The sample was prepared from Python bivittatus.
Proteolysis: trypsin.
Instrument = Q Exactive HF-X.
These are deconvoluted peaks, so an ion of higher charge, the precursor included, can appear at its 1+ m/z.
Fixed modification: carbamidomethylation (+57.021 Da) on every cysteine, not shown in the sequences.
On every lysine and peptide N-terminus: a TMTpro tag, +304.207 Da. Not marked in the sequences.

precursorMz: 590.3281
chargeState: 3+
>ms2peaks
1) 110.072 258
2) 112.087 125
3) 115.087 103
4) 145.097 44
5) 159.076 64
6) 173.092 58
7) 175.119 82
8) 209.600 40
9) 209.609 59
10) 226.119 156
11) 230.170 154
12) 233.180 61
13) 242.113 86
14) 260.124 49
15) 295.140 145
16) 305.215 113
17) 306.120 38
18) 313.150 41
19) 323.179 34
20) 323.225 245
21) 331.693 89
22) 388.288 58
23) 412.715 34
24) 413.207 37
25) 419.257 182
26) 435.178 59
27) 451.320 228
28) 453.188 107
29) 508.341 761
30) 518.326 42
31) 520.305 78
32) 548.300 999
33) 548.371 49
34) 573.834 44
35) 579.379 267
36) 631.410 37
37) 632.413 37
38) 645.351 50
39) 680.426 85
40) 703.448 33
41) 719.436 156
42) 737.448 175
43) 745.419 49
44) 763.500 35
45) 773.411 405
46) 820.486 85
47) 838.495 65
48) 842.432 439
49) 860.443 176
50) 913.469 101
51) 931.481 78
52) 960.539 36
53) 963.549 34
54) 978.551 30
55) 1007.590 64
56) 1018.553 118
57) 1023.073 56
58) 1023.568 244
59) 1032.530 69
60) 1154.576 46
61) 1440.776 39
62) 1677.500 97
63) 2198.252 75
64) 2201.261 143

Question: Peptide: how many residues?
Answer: 12 residues in total.

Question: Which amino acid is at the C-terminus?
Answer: It is lysine (K).

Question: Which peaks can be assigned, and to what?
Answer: 451.320 y1 +K, 508.341 y2 +G, 579.379 y3 +A, 680.426 y4 +T, 737.448 y5 +G, 838.495 y6 +T, 419.257 b1 +N, 548.300 b2 +E, 645.351 b3 +P, 773.411 b4 +Q, 860.443 b5 +S, 931.481 b6 +A, 1032.530 b7 +T, 719.436 y5-18, 820.486 y6-18, 978.551 y8-18, 842.432 b5-18, 913.469 b6-18, 520.305 a2, 745.419 a4, 145.097 internal AT-28, 159.076 internal SA, 173.092 internal AT, 226.119 internal PQ, 242.113 internal SAT-18, 260.124 internal SAT, 295.140 internal PQS-18, 313.150 internal PQS, 305.215 tag ion

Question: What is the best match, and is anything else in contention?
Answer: NEPQSATGTAGK
Match confidence: 99%
Runners-up: nothing close

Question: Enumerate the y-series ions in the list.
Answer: y1, y2, y3, y4, y5 and y6.